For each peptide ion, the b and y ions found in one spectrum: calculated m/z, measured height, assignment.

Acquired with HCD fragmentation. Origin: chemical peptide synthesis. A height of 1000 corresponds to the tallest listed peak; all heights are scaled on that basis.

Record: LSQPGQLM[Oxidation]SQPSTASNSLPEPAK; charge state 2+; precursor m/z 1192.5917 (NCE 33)
```
#1 mz 147.113 abund 114 <y1>
#2 mz 315.203 abund 1000 <y3>
#3 mz 426.235 abund 59 <b4>
#4 mz 541.298 abund 978 <y5>
#5 mz 611.315 abund 86 <b6>
#6 mz 654.382 abund 87 <y6>
#7 mz 724.399 abund 84 <b7>
#8 mz 741.414 abund 87 <y7>
#9 mz 855.457 abund 140 <y8>
#10 mz 871.434 abund 71 <b8>
#11 mz 942.489 abund 162 <y9>
#12 mz 1013.526 abund 91 <y10>
#13 mz 1201.606 abund 104 <y12>
#14 mz 1298.659 abund 676 <y13>
#15 mz 1513.749 abund 157 <y15>
```

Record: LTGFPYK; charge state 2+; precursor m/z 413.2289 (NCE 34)
```
#1 mz 147.113 abund 231 <y1>
#2 mz 215.139 abund 81 <b2>
#3 mz 310.176 abund 234 <y2>
#4 mz 407.229 abund 1000 <y3>
#5 mz 554.297 abund 74 <y4>
#6 mz 611.319 abund 193 <y5>
#7 mz 712.366 abund 227 <y6>
```

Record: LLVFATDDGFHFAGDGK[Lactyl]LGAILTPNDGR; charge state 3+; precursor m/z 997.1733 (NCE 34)
```
#1 mz 175.119 abund 98 <y1>
#2 mz 227.175 abund 1000 <b2>
#3 mz 232.140 abund 591 <y2>
#4 mz 279.635 abund 30 <y5++>
#5 mz 326.244 abund 244 <b3>
#6 mz 347.167 abund 34 <y3>
#7 mz 461.210 abund 27 <y4>
#8 mz 473.312 abund 32 <b4>
#9 mz 544.349 abund 38 <b5>
#10 mz 558.263 abund 695 <y5>
#11 mz 659.311 abund 521 <y6>
#12 mz 772.395 abund 662 <y7>
#13 mz 885.479 abund 332 <y8>
#14 mz 955.990 abund 40 <y18++>
#15 mz 956.516 abund 196 <y9>
#16 mz 1013.537 abund 675 <y10>
#17 mz 1126.621 abund 244 <y11>
#18 mz 1223.585 abund 28 <y23++>
#19 mz 1259.104 abund 36 <y24++>
#20 mz 1326.738 abund 26 <y12>
#21 mz 1332.638 abund 51 <y25++>
#22 mz 1382.172 abund 25 <y26++>
#23 mz 1383.759 abund 147 <y13>
#24 mz 1555.807 abund 100 <y15>
#25 mz 1606.754 abund 34 <b15>
#26 mz 1626.845 abund 101 <y16>
#27 mz 1773.913 abund 60 <y17>
```

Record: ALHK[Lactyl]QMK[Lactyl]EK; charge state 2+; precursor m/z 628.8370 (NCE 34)
```
#1 mz 147.113 abund 151 <y1>
#2 mz 322.187 abund 338 <b3>
#3 mz 476.271 abund 84 <y3>
#4 mz 491.263 abund 128 <b7++>
#5 mz 522.303 abund 193 <b4>
#6 mz 536.776 abund 1000 <y7++>
#7 mz 607.312 abund 185 <y4>
#8 mz 735.371 abund 145 <y5>
#9 mz 781.403 abund 151 <b6>
#10 mz 935.487 abund 456 <y6>
#11 mz 981.519 abund 114 <b7>
#12 mz 1072.546 abund 158 <y7>
```

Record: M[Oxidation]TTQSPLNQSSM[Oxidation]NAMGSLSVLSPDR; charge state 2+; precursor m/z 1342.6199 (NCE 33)
```
#1 mz 175.119 abund 803 <y1>
#2 mz 249.090 abund 445 <b2>
#3 mz 387.199 abund 1000 <y3>
#4 mz 474.231 abund 868 <y4>
#5 mz 565.229 abund 302 <b5>
#6 mz 587.315 abund 852 <y5>
#7 mz 686.383 abund 357 <y6>
#8 mz 773.415 abund 646 <y7>
#9 mz 1030.553 abund 393 <y10>
#10 mz 1232.630 abund 386 <y12>
#11 mz 1580.741 abund 285 <y15>
```

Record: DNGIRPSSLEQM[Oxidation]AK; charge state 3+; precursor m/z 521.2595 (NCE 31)
```
#1 mz 147.113 abund 1000 <y1>
#2 mz 218.150 abund 513 <y2>
#3 mz 230.077 abund 252 <b2>
#4 mz 287.099 abund 32 <b3>
#5 mz 365.185 abund 246 <y3>
#6 mz 400.183 abund 6 <b4>
#7 mz 411.705 abund 8 <y7++>
#8 mz 414.204 abund 24 <b8++>
#9 mz 493.244 abund 192 <y4>
#10 mz 503.747 abund 83 <y9++>
#11 mz 556.284 abund 42 <b5>
#12 mz 581.798 abund 146 <y10++>
#13 mz 622.286 abund 376 <y5>
#14 mz 638.340 abund 25 <y11++>
#15 mz 653.337 abund 30 <b6>
#16 mz 666.851 abund 514 <y12++>
#17 mz 672.814 abund 17 <b12++>
#18 mz 723.872 abund 46 <y13++>
#19 mz 735.371 abund 70 <y6>
#20 mz 740.369 abund 13 <b7>
#21 mz 822.403 abund 19 <y7>
#22 mz 827.401 abund 77 <b8>
#23 mz 909.435 abund 16 <y8>
#24 mz 940.485 abund 62 <b9>
#25 mz 1006.487 abund 33 <y9>
```

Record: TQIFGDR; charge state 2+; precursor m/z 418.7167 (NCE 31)
```
#1 mz 175.119 abund 365 <y1>
#2 mz 230.114 abund 693 <b2>
#3 mz 247.622 abund 51 <y4++>
#4 mz 290.146 abund 21 <y2>
#5 mz 304.164 abund 22 <y5++>
#6 mz 343.198 abund 74 <b3>
#7 mz 347.167 abund 215 <y3>
#8 mz 368.193 abund 13 <y6++>
#9 mz 490.266 abund 10 <b4>
#10 mz 494.236 abund 634 <y4>
#11 mz 547.287 abund 5 <b5>
#12 mz 607.320 abund 1000 <y5>
#13 mz 735.378 abund 52 <y6>
```